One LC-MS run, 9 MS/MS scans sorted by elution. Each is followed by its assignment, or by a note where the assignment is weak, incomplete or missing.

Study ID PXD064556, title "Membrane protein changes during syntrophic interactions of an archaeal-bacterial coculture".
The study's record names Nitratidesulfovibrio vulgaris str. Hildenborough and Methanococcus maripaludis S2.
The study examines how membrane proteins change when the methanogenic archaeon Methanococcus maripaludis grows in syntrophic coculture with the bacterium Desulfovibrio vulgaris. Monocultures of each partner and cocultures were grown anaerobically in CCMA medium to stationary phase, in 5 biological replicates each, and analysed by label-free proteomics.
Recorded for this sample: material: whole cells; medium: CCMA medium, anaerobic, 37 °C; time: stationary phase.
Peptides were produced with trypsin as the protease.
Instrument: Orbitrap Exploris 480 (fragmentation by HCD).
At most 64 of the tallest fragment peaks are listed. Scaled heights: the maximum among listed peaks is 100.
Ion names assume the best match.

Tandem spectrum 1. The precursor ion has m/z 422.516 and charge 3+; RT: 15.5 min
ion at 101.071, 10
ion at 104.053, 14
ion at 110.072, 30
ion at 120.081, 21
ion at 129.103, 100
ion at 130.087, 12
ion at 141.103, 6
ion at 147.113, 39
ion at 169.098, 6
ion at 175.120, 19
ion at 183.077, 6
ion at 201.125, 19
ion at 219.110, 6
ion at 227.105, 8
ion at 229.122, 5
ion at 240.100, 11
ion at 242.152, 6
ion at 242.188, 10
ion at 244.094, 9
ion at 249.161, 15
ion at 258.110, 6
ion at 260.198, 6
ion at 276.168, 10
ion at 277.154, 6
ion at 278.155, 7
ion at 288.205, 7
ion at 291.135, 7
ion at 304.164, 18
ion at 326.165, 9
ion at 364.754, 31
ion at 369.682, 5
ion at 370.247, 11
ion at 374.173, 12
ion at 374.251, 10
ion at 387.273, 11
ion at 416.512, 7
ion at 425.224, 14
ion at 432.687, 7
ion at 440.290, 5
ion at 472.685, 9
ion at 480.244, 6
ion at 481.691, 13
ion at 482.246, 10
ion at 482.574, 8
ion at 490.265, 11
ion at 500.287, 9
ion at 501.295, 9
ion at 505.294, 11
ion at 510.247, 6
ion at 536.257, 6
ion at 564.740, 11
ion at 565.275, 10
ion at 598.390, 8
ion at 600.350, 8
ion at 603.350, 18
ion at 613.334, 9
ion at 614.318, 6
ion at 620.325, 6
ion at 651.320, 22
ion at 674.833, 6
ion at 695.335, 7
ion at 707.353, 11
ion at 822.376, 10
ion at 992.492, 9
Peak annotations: 175.120 y1 +R; 304.164 y2 +E; 472.685 y8 2+; 564.740 y10 2+ +AL; 219.110 b4 2+; 481.691 b9 2+; 416.512 p-H2O 3+; 104.053 imm M; 110.072 imm H
Best hit: HALDAAMVDER with a calcium ion in place of two protons (+37.947 Da); the site is not settled
Reliability: 0.35

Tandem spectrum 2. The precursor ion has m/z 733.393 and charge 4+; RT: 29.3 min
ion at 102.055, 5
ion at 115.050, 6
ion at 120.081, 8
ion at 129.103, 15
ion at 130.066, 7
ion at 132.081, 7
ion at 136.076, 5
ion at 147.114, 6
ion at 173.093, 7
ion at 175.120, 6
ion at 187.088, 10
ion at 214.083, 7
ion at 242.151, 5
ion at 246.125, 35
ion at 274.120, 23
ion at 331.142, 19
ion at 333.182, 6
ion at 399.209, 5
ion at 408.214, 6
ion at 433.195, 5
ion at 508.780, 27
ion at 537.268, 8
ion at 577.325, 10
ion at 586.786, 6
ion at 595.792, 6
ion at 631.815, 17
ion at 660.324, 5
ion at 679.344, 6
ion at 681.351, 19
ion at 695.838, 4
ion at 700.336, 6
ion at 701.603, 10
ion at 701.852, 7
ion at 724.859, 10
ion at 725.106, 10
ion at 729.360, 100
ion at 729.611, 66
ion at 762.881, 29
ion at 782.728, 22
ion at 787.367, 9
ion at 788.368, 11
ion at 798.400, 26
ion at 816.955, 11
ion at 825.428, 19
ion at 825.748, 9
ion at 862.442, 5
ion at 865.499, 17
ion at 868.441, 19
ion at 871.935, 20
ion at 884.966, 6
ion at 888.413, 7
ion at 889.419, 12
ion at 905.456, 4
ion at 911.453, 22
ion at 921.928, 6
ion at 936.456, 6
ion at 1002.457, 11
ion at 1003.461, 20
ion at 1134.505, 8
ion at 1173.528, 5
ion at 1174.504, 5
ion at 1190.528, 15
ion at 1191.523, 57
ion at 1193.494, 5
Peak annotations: 147.114 y1 +K; 816.955 y16 2+; 577.325 y17 3+ +P; 433.195 b4; 408.214 b8 2+; 660.324 b20 3+; 862.442 b26 3+; 129.103 y1-H2O; 399.209 b8-H2O 2+; 102.055 imm E
Best hit: SHHAPLATVGDNPPVDGALEVHIADAVVK via the M+1 peak
Reliability: 0.55

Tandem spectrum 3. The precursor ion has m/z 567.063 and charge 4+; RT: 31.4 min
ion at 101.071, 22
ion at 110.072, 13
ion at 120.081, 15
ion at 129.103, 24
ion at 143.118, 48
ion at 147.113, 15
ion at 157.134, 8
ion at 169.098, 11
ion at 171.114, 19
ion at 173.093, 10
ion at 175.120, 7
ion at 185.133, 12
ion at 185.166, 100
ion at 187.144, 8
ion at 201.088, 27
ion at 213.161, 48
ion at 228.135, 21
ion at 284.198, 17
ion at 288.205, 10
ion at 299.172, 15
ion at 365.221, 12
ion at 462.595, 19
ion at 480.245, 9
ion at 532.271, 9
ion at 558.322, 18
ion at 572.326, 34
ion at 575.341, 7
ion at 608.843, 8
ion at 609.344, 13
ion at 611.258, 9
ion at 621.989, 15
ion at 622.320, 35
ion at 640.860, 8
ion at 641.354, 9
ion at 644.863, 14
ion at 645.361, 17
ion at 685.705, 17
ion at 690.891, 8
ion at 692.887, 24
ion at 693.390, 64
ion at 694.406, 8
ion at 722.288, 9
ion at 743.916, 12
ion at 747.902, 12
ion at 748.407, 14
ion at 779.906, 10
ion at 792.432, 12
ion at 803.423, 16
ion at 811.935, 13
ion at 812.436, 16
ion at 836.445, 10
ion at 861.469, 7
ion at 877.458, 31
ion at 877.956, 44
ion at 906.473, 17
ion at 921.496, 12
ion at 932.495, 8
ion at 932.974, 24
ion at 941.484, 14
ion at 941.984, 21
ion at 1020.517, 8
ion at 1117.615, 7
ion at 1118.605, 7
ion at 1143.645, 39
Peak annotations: 147.113 y1 +K; 365.221 y3 +AF; 480.245 y4 +D; 1143.645 y10; 572.326 y10 2+; 640.860 y11 2+ +H; 747.902 y13 2+ +DV; 811.935 y14 2+ +Q; 877.458 y15 2+ +M; 941.484 y16 2+ +Q; 213.161 b2 +VL; 284.198 b3 +A; 836.445 b15 2+; 129.103 y1-H2O; 932.974 y16-NH3 2+; 185.166 a2; 299.172 internal AVQ; 101.071 imm Q; 110.072 imm H; 120.081 imm F; 748.407 y13 2+ isotope; 812.436 y14 2+ isotope; 877.956 y15 2+ isotope; 941.984 y16 2+ isotope
Best hit: VLAVQMQDVHPPKEVIDAFK via the M+1 peak
Reliability: 0.99
Molecular formula: C103H166N26O29S | Monoisotopic mass: 2263.2035 Da | Organism: Nitratidesulfovibrio vulgaris

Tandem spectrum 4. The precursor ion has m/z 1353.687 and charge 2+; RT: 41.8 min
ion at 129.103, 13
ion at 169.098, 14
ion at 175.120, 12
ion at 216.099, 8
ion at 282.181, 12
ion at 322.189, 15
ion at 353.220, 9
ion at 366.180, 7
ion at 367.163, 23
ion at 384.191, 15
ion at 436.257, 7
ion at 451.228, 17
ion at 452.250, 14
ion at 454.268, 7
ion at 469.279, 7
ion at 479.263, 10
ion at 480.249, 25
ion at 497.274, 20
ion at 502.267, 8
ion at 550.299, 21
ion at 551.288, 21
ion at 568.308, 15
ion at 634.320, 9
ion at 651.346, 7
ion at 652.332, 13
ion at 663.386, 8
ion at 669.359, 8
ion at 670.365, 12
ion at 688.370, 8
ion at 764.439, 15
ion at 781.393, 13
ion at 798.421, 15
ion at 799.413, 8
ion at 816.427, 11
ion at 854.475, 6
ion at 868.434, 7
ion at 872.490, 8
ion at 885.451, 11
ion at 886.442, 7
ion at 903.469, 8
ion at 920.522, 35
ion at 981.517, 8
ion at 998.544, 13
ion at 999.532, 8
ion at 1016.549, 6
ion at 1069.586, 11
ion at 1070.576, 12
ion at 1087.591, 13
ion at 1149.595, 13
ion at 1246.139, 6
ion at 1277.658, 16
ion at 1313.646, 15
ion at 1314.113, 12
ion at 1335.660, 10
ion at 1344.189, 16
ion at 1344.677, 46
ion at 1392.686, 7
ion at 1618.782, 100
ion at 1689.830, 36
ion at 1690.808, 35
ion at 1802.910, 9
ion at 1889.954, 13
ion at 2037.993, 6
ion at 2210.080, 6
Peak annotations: 175.120 y1 +R; 322.189 y2 +F; 451.228 y3 +E; 550.299 y4 +V; 663.386 y5 +L; 764.439 y6 +T; 920.522 y8 +GV; 1149.595 y11 +GGD; 1277.658 y12 +Q; 1392.686 y13 +D; 1618.782 y15 +PE; 1689.830 y16 +A; 1802.910 y17 +L; 1889.954 y18 +S; 216.099 b2 +QS; 384.191 b4 +PA; 497.274 b5 +I; 568.308 b6 +A; 669.359 b7 +T; 816.427 b8 +F; 903.469 b9 +S; 1016.549 b10 +L; 1087.591 b11 +A; 366.180 b4-H2O; 367.163 b4-NH3; 479.263 b5-H2O; 480.249 b5-NH3; 551.288 b6-NH3; 651.346 b7-H2O; 652.332 b7-NH3; 798.421 b8-H2O; 799.413 b8-NH3; 885.451 b9-H2O; 886.442 b9-NH3; 998.544 b10-H2O; 999.532 b10-NH3; 1069.586 b11-H2O; 469.279 a5; 1344.189 p-H2O 2+; 1344.677 p-NH3 2+; 169.098 internal PA; 282.181 internal PAI; 353.220 internal PAIA; 454.268 internal PAIAT; 670.365 b7 isotope
Best hit: QSPAIATFSLAPEDQGGDGVTLVEFR via the M+1 peak
Reliability: 0.99
Molecular formula: C119H185N31O41 | Monoisotopic mass: 2704.3344 Da | Organism: Nitratidesulfovibrio vulgaris

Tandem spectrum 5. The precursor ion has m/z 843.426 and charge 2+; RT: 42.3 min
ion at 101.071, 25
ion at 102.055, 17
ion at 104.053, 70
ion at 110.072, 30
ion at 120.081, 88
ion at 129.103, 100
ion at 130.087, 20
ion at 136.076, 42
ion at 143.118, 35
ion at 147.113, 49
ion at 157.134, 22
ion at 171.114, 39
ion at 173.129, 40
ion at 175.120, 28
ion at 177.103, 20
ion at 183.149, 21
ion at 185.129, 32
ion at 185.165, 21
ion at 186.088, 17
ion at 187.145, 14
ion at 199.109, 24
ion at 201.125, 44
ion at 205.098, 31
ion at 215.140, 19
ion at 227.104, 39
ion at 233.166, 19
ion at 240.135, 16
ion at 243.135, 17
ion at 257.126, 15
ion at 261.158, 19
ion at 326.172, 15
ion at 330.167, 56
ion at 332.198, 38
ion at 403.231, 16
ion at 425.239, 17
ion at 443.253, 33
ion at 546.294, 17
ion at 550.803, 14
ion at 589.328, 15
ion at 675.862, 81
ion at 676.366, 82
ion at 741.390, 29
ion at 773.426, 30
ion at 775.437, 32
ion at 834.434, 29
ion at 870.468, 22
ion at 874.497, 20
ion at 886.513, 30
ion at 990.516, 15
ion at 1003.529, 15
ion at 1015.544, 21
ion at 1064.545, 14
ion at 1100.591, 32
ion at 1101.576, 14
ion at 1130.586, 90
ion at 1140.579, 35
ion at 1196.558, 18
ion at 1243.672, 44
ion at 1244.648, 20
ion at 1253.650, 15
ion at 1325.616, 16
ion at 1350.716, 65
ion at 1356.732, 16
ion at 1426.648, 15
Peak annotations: 147.113 y1 +K; 1140.579 y10; 1253.650 y11 +I; 1350.716 y12 +P; 675.862 y12 2+; 741.390 y13 2+ +M; 205.098 b2 +GF; 1196.558 b11; 1325.616 b12 +E; 1426.648 b13 +T; 129.103 y1-H2O; 130.087 y1-NH3; 177.103 a2; 834.434 p-H2O 2+; 102.055 imm E; 104.053 imm M; 120.081 imm F; 676.366 y12 2+ isotope
Best hit: GFMPITLIEGDETIK with a sodium ion in place of a proton (+21.982 Da) (unlocalised)
Reliability: 0.90
Organism: Methanococcus maripaludis

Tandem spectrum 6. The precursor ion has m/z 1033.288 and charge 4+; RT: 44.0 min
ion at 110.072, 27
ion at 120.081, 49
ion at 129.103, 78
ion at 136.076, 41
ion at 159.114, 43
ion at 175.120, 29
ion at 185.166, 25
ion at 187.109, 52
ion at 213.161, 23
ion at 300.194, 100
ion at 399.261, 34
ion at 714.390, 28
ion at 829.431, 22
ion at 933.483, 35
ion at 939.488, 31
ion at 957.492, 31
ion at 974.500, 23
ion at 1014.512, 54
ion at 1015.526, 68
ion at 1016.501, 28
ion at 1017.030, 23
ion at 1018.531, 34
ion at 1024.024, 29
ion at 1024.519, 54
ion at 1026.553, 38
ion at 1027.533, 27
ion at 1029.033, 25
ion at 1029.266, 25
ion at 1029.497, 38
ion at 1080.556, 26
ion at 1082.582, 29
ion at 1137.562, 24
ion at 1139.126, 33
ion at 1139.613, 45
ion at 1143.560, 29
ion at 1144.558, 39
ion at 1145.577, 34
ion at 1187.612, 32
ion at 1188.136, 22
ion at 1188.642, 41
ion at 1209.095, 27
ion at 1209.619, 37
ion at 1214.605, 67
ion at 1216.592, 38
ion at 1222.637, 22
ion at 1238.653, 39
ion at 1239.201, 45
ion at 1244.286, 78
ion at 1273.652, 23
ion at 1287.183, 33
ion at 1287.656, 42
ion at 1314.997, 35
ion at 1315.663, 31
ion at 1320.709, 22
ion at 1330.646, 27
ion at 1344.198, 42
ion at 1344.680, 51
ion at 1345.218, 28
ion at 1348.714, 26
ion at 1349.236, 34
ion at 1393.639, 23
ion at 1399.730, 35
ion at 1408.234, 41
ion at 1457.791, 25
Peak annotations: 714.390 y6; 829.431 y7 +D; 957.492 y9 +GA; 1014.512 y10 +G; 1143.560 y11 +E; 1214.605 y12 +A; 187.109 b2 +SV; 300.194 b3 +I; 399.261 b4 +V; 1344.198 b26 2+; 1408.234 b27 2+ +Q; 129.103 y1-H2O; 939.488 y9-H2O; 1399.730 b27-NH3 2+; 159.114 a2; 110.072 imm H; 1144.558 y11 isotope
Best hit: SVIVPLDHGVSVGPIDGLVDMRDTVN(+0.98)QVAEGGADAVLM(+15.99)HK via the M+2 peak
Reliability: 0.40
Alternatives: SVIVPLDHGVSVGPIDGLVDMRDTVNQVAEGGADAVLM(+15.99)HK via the M+3 peak (confidence 0.30); SVIVPLDHGVSVGPIDGLVDMRDTVNQVAEGGADAVLMH(+15.99)K via the M+3 peak (confidence 0.10)
Organism: Nitratidesulfovibrio vulgaris

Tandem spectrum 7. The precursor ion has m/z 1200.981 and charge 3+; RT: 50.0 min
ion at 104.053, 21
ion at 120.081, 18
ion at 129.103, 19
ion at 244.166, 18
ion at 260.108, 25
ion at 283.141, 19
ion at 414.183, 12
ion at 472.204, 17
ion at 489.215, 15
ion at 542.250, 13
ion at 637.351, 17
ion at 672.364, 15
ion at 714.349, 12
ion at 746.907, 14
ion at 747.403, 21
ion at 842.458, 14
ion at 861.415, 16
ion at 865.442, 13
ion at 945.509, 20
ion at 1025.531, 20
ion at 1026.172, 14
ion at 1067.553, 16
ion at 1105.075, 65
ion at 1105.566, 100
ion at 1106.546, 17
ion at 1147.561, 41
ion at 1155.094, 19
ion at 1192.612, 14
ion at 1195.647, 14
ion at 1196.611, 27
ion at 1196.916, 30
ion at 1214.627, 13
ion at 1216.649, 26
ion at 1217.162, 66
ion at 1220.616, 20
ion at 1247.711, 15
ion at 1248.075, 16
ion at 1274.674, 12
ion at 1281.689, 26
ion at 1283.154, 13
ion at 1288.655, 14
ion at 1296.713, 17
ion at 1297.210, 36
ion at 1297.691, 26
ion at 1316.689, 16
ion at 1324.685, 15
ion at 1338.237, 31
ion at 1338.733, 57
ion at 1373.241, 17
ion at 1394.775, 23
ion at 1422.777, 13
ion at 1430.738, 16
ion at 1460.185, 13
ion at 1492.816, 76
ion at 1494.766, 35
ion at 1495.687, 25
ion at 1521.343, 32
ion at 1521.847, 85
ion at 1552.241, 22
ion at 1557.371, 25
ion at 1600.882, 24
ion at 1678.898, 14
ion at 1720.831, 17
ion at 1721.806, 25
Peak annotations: 945.509 y10; 1195.647 y12 +HL; 1492.816 y15 +PEA; 746.907 y15 2+; 1678.898 y17 +SV; 1216.649 y24 2+; 489.215 b5; 542.250 b6-H2O; 104.053 imm M; 747.403 y15 2+ isotope
Best hit: AAMQSAGPVLLEPIMAVEISVPEAHLGASIGQLGSR via the M+1 peak
Reliability: 0.45

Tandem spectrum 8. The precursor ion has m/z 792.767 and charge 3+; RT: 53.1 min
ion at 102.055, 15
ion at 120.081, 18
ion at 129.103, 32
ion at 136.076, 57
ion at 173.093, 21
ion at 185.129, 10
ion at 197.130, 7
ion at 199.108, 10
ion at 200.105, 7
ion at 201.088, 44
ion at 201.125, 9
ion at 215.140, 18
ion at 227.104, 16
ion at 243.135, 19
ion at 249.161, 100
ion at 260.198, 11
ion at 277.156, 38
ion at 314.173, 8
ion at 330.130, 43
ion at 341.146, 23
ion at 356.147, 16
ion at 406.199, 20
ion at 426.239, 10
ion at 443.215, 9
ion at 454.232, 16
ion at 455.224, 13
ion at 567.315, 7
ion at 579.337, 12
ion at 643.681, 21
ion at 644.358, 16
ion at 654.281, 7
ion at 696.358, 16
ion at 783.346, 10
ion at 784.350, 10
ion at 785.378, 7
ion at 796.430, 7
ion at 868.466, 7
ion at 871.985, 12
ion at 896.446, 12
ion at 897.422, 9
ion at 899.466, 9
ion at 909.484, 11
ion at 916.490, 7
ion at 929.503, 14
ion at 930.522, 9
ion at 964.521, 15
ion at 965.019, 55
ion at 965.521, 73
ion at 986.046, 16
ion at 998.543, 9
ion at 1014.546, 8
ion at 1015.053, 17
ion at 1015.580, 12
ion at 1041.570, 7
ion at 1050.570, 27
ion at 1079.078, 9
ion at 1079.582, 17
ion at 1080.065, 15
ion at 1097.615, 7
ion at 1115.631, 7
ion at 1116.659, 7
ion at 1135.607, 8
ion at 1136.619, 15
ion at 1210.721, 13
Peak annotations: 871.985 y17 2+; 929.503 y18 2+ +D; 986.046 y19 2+ +L; 1050.570 y20 2+ +E; 277.156 b2 +YI; 406.199 b3 +E; 1015.053 b19 2+; 1079.582 b20 2+ +Q(+0.98); 201.125 y2-H2O; 1041.570 y20-H2O 2+; 249.161 a2; 314.173 internal LAQ(+0.98); 102.055 imm E; 136.076 imm Y
Best hit: YIELDGEGAIDAIKDKLLAQ(+0.98)LS
Reliability: 0.85
Molecular formula: C106H174N24O37 | Monoisotopic mass: 2375.2472 Da | Organism: Nitratidesulfovibrio vulgaris

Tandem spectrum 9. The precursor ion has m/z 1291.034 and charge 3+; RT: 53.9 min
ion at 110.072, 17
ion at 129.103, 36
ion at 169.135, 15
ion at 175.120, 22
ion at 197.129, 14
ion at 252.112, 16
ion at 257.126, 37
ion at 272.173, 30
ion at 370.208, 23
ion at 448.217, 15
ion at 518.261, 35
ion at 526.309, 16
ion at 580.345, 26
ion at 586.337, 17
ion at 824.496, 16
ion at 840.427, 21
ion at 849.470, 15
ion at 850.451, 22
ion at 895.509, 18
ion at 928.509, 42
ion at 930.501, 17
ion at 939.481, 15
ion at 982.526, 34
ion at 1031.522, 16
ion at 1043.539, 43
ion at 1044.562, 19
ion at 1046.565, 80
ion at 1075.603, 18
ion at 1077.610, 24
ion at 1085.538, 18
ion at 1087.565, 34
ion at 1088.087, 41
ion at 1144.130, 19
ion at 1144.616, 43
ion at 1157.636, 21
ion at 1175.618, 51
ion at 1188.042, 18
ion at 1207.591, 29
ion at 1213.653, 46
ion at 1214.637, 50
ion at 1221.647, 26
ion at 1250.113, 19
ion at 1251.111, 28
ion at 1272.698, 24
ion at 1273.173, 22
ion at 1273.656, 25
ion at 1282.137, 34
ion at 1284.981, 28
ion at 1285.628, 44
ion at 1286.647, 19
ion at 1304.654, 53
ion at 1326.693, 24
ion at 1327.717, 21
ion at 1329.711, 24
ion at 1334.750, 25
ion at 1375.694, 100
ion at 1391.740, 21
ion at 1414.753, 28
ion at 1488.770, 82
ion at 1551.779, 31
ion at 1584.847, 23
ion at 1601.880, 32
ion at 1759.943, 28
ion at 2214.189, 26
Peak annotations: 518.261 y5; 928.509 y9; 1043.539 y10 +D; 1213.653 y12 +GI; 849.470 b8; 1221.647 b11 +EDK; 1334.750 b12 +I; 1087.565 b20 2+; 1144.130 b21 2+ +I; 129.103 y1-H2O; 1414.753 b13-NH3; 110.072 imm H
Best hit: SDLGILIHEDKIPISDEVQAIGEALGIDPLTVANEGK via the M+1 peak
Reliability: 0.40
Alternatives: SDLGILIHEDKLPISDEVQAIGEALGIDPLTVANEGK via the M+1 peak (confidence 0.40); SDLGILIHEDKIPISDEVQ(+0.98)AIGEALGIDPLTVANEGK (confidence 0.05)